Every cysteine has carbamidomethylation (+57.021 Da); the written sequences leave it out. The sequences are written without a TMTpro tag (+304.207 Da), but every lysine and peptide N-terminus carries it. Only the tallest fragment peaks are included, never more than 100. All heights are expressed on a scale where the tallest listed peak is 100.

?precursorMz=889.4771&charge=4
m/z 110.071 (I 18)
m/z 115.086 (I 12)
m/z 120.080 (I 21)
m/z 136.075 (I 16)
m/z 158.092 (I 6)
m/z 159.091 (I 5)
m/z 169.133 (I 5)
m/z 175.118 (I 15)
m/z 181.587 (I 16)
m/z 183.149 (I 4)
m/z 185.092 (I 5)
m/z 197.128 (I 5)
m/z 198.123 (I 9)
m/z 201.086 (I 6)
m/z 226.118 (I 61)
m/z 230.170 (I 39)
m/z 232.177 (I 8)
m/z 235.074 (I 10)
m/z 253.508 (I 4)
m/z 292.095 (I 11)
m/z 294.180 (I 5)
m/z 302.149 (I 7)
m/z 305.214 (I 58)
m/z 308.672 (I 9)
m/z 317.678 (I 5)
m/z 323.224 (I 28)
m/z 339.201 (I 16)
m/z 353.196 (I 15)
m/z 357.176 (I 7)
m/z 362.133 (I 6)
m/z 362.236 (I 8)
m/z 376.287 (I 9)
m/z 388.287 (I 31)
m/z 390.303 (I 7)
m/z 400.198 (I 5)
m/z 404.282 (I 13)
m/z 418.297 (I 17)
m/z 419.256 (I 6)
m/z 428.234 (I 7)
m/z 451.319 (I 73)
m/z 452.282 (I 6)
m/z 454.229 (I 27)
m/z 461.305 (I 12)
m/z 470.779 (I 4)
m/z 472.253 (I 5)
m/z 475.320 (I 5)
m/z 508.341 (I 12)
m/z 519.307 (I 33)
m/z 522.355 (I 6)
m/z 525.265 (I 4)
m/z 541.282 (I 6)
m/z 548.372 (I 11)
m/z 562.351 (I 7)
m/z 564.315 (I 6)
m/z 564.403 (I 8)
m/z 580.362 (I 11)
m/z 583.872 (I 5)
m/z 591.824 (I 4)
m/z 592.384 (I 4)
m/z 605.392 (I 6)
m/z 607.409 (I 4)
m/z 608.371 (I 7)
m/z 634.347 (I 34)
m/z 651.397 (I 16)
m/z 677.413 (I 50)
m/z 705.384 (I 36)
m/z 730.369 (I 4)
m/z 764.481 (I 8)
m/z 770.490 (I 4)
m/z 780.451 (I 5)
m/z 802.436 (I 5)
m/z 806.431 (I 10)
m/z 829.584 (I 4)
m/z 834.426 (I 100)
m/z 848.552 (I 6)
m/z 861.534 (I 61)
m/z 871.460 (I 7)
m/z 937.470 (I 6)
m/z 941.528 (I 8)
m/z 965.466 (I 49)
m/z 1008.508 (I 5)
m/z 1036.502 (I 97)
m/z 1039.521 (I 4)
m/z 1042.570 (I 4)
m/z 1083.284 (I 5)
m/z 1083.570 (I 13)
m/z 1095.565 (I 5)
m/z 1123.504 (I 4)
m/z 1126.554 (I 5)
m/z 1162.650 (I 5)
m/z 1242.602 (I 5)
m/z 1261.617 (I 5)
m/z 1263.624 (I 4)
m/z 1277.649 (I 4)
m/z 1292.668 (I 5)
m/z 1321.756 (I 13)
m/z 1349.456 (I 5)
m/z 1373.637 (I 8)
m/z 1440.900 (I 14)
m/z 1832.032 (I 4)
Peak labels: b6 (834.43), b8 (1036.50), y1 (451.32), y5 (861.53), cleaved tag (305.21), b7 (965.47), b5 (705.38), b4 (634.35), internal PQID (454.23), Imm-F (120.08), internal PQI (339.20), Imm-Y (136.08), y3 (651.40), y7 (1440.90), y2 (580.36), a6 (806.43), b1 (362.24), y4 (764.48), y2-H2O (562.35), internal QID (357.18), b2 (419.26), a7 (937.47), a8 (1008.51), b10 (1261.62), y8++ (770.49)
Ranking:
#1 GGTNAEMAPQIDYTMMVFKPIAEK (0.99)
PTMs: only the fixed ones
Chemical formula: C140[13C]21H259N31[15N]6O45S3
Calculated monoisotopic mass: 3553.8805 Da
Cleavages seen: 15 of 23
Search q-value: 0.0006
Protein's organism: Mus musculus
Neutral mass: 3553.879 Da

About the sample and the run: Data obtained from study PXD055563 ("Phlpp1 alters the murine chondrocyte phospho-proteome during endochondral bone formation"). The sample was taken from Mus musculus. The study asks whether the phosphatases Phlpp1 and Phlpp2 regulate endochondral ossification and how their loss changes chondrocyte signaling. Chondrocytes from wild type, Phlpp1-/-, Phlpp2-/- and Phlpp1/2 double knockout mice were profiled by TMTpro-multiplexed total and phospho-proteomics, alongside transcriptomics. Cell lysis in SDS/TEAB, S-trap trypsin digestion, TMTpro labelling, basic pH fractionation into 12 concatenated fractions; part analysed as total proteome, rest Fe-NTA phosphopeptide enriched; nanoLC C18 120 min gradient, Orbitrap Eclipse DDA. Conditions of this sample: material: chondrocytes; extract: total protein (unenriched); fraction: 12. Digestion of the proteins employed trypsin.